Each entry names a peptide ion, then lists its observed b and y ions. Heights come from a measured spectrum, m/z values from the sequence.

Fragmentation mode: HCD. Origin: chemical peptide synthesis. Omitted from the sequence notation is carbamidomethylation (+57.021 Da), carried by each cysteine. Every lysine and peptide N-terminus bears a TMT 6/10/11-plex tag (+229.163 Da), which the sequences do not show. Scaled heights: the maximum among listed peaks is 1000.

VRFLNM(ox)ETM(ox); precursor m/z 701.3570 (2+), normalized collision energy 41
166.053 / 680 "y1", 267.101 / 333 "y2", 329.239 / 205 "b1", 373.250 / 141 "b4++",
430.271 / 1000 "b5++", 485.340 / 192 "b2", 503.789 / 231 "b6++", 568.310 / 115 "b7++",
618.834 / 38 "b8++", 632.408 / 115 "b3", 745.492 / 231 "b4", 859.535 / 615 "b5"

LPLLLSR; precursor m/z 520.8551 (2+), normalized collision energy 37
175.119 / 310 "y1", 262.151 / 40 "y2", 343.254 / 600 "b1", 349.732 / 20 "y6++",
375.235 / 30 "y3", 440.307 / 30 "b2", 488.319 / 40 "y4", 553.391 / 290 "b3",
601.403 / 30 "y5", 666.475 / 420 "b4", 698.456 / 1000 "y6", 779.559 / 140 "b5",
866.591 / 80 "b6"

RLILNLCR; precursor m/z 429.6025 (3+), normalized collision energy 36
175.119 / 530 "y1", 193.639 / 490 "b1++", 224.620 / 10 "y3++", 250.181 / 150 "b2++",
306.723 / 140 "b3++", 335.150 / 250 "y2", 363.265 / 140 "b4++", 386.271 / 70 "b1",
420.287 / 1000 "b5++", 448.234 / 320 "y3", 476.829 / 190 "b6++", 499.355 / 60 "b2",
556.844 / 80 "b7++", 562.277 / 790 "y4", 612.439 / 70 "b3", 675.361 / 530 "y5",
725.523 / 60 "b4", 788.445 / 150 "y6", 839.566 / 240 "b5", 901.529 / 130 "y7",
952.651 / 20 "b6"

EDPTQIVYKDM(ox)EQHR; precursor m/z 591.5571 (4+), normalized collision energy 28
175.119 / 180 "y1", 312.178 / 40 "y2", 358.661 / 50 "y5++", 359.213 / 70 "b1",
416.174 / 30 "y6++", 440.236 / 80 "y3", 451.226 / 120 "y8+++", 474.240 / 980 "b2",
484.249 / 180 "y9+++", 521.943 / 100 "y10+++", 564.629 / 50 "y11+++", 569.279 / 70 "y4",
571.292 / 340 "b3", 594.803 / 240 "y7++", 598.312 / 20 "y12+++", 630.663 / 20 "y13+++",
672.340 / 320 "b4", 676.335 / 1000 "y8++", 716.314 / 60 "y5", 725.869 / 980 "y9++",
782.411 / 590 "y10++", 800.399 / 660 "b5", 824.453 / 30 "b10++", 831.341 / 50 "y6",
846.440 / 230 "y11++", 913.483 / 130 "b6", 1012.551 / 20 "b7"